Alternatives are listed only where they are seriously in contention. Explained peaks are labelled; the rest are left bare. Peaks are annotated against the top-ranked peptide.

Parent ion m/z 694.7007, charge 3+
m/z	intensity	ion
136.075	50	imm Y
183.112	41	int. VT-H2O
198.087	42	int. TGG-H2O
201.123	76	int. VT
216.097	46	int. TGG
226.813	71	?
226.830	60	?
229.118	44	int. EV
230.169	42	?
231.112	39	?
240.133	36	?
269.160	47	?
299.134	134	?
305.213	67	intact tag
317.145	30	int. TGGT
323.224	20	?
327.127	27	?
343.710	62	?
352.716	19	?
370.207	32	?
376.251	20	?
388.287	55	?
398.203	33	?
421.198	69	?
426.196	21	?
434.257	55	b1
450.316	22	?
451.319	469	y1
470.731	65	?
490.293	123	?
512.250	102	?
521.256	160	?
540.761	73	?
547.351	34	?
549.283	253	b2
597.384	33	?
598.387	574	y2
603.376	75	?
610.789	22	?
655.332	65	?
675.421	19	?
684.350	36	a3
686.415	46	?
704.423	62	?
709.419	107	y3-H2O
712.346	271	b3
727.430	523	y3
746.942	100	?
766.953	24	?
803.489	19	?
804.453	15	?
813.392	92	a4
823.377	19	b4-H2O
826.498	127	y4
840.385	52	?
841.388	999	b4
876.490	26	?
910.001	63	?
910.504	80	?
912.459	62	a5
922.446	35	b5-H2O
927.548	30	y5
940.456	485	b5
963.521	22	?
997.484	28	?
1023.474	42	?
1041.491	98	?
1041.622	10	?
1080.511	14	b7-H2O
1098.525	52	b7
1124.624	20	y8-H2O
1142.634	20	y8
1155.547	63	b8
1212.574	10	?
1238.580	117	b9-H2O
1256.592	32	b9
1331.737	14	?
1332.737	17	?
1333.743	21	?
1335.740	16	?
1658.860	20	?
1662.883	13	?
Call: [TMTpro]-EDYEVTGGTVEFK[TMTpro]
Certainty: very strong
PTMs: a TMTpro tag on the N-terminus and a TMTpro tag on K13
Molecular formula: C81[13C]14H146N16[15N]4O31
Precursor mass error: -0.5 ppm
Backbone bonds with an ion: 11 of 12

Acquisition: Digestion enzyme: trypsin. Run on Orbitrap Fusion Lumos.